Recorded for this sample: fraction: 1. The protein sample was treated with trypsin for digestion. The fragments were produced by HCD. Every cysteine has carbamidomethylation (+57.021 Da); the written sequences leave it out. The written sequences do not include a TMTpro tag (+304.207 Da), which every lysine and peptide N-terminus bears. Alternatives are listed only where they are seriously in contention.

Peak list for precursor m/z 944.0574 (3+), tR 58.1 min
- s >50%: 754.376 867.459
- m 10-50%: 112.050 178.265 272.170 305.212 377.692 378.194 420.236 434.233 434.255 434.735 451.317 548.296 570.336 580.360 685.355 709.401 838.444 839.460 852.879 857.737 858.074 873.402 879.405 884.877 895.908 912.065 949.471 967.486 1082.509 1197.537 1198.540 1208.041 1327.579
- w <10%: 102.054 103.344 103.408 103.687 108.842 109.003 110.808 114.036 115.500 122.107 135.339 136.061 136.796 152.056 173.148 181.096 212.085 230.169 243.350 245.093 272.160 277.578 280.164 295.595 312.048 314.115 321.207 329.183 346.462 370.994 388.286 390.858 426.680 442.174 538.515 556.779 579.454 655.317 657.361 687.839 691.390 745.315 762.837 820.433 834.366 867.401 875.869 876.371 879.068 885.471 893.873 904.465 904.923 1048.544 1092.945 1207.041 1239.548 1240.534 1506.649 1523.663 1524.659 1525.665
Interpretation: EGGHS[Phospho]LPM[Oxidation]S[Phospho]QEDDEEEEK (almost certain)
Molecular formula: C97[13C]14H176N24[15N]4O51P2S
Monoisotopic mass: 2829.1586 Da
Mass error: -2.9 ppm
Share of listed intensity explained: 46%
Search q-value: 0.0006
Stretches of unproven order: L6-E11
Fragment annotation:
- 102.054: immonium E
- 245.093: int PM[Oxidation]
- 305.212: tag ion
- 377.692: b5-H3PO4++
- 426.680: b5++
- 434.233: b6-H3PO4++
- 434.255: b1
- 451.317: y1
- 548.296: b3
- 580.360: y2
- 657.361: a4
- 685.355: b4
- 691.390: y3-H2O
- 709.401: y3
- 754.376: b5-H3PO4
- 820.433: y4-H2O
- 838.444: y4
- 867.459: b6-H3PO4
- 949.471: y5-H2O
- 967.486: y5
- 1082.509: y6
- 1092.945: y15-H3PO4++
- 1197.537: y7
- 1198.540: y7 isotope
- 1523.663: y10-H3PO4
- 1524.659: y10-H3PO4 isotope
- 1525.665: y10-H3PO4 2nd isotope